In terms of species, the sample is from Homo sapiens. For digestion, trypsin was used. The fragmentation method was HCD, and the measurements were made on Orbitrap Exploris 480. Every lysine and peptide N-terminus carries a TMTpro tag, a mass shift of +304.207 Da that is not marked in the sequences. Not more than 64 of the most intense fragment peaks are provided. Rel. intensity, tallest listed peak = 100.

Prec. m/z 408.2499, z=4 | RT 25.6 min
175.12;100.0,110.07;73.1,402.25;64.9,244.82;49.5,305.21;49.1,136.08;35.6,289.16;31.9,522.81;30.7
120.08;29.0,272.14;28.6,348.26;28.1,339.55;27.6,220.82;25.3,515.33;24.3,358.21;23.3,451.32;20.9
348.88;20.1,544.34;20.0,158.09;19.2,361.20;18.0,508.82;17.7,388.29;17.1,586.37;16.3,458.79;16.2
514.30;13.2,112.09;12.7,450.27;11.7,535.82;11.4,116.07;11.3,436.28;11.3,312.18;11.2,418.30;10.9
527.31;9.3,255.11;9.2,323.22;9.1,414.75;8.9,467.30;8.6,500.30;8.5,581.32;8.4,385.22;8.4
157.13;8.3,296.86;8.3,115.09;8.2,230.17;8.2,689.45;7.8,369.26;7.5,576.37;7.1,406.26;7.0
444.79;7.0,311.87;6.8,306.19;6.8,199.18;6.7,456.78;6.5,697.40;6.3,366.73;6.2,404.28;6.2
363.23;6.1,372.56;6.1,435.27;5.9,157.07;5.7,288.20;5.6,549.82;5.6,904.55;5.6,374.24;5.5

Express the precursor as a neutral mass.
The m/z less the proton mass (1.00728), all multiplied by 4, is 1628.970 Da.

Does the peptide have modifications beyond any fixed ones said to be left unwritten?
Nope.

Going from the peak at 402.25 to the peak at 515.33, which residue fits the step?
The gap amounts to 113.08; the matching residue is leucine or isoleucine (L/I) at residue mass 113.08.

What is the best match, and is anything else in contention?
RRDLAQALINR (confidence 99%)

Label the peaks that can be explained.
m/z 112.09: immonium R-NH3
m/z 158.09: y1-NH3
m/z 175.12: y1
m/z 244.82: b3+++
m/z 272.14: y2-NH3
m/z 289.16: y2
m/z 305.21: whole tag
m/z 306.19: b5+++
m/z 348.88: b6+++
m/z 358.21: b3-NH3++
m/z 366.73: b3++
m/z 372.56: b7+++
m/z 385.22: y3-NH3
m/z 402.25: y3
m/z 414.75: b4-NH3++
m/z 450.27: b5-NH3++
m/z 458.79: b5++
m/z 514.30: b6-NH3++
m/z 515.33: y4
m/z 522.81: b6++
m/z 549.82: b7-NH3++
m/z 586.37: y5
m/z 697.40: y6-NH3

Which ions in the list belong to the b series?
b3, b5, b6 and b7.

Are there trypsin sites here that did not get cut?
Cleavage was missed after R1 and R2, for a total of 2.